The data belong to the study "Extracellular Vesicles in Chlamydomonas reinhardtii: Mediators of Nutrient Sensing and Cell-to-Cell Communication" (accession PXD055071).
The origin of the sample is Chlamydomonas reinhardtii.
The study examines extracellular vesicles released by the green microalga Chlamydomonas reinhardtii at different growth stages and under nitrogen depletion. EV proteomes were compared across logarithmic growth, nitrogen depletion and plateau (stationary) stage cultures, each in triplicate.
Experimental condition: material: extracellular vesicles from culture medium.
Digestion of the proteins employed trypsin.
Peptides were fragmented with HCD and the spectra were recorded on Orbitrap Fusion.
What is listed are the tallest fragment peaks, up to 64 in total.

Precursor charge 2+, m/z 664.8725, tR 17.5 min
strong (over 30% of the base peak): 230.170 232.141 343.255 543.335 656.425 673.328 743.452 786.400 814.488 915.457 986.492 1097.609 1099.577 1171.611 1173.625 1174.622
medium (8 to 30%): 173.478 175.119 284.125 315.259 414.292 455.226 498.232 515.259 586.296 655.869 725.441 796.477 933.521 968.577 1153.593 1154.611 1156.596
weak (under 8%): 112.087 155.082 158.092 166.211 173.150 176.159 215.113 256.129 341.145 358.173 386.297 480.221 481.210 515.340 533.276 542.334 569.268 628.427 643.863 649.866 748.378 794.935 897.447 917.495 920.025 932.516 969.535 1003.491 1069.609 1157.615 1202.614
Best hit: [+229.1629]-LAEISAPGEGR (prob. 0.99)
Chemical formula: C54[13C]4H98N15[15N]O19; Monoisotopic mass: 1327.7299 Da; Matched intensity: 62%; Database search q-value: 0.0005; Organism: Chlamydomonas reinhardtii
Fragment annotation: imm R-17 (112.087); internal-PG (155.082); y1-17 (158.092); y1 (175.119); y2-17 (215.113); whole tag (230.170); y2 (232.141); internal-SAP (256.129); internal-PGE (284.125); a1 (315.259); internal-PGEG (341.145); b1 (343.255); a2 (386.297); b2 (414.292); y5-17 (498.232); y5 (515.259); a3 (515.340); b3 (543.335); y6-17 (569.268); y6 (586.296); a4 (628.427); parent-18^2+ (655.869); b4 (656.425); y7 (673.328); b5-18 (725.441); b5 (743.452); b6-18 (796.477); b6 (814.488); y9-18 (897.447); y9 (915.457); y10 (986.492); a9 (1069.609); b9 (1097.609)